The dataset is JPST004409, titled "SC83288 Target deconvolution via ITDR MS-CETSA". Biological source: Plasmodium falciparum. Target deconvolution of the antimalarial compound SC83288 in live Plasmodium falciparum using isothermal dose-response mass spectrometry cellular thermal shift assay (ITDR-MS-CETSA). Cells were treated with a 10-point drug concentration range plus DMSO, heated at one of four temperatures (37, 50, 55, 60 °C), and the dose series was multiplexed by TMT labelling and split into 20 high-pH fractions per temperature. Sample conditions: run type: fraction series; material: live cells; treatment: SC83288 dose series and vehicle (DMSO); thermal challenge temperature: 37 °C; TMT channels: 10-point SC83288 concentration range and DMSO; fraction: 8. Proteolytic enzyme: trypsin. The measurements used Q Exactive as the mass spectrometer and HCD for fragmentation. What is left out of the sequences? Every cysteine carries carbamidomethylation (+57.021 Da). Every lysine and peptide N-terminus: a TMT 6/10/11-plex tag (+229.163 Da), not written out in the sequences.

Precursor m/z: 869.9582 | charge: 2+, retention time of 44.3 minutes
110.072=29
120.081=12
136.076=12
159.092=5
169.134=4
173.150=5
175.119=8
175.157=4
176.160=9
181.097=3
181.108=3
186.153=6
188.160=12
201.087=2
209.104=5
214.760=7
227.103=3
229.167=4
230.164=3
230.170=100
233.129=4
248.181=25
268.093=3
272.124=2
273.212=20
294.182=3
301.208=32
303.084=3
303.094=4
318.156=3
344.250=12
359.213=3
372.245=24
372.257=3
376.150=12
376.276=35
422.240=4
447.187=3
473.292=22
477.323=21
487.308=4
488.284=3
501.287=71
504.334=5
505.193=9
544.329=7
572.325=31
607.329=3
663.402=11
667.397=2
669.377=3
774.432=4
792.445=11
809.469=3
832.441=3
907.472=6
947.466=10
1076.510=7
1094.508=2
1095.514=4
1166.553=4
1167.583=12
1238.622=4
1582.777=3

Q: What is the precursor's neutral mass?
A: Multiplying (m/z − 1.00728) by 2 gives a neutral mass of 1737.902 Da.

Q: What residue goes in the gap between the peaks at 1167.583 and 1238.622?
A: The step is 71.039; alanine (A) has residue mass 71.037 and matches it.

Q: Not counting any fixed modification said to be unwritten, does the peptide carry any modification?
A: No modification to report.

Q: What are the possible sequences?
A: AAEAPYDEWTK - 99%

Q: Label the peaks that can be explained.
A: immonium Y (136.076); immonium W (159.092); int AE (201.087); tag ion (230.170); int AEA (272.124); a1 (273.212); b1 (301.208); a2 (344.250); b2 (372.245); int PYD (376.150); y1 (376.276); int APYD (447.187); a3 (473.292); y2 (477.323); b3 (501.287); int PYDE (505.193); a4 (544.329); b4 (572.325); y3 (663.402); b5 (669.377); y4-H2O (774.432); y4 (792.445); b6 (832.441); y5 (907.472); b7 (947.466); b8 (1076.510); y7 (1167.583); y8 (1238.622)

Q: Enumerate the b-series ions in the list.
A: b1, b2, b3, b4, b5, b6, b7 and b8.

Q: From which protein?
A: Small ribosomal subunit protein uS2 (RPS2, Q8IJD4), residues 232 to 242.

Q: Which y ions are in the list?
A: y1, y2, y3, y4, y5, y7 and y8.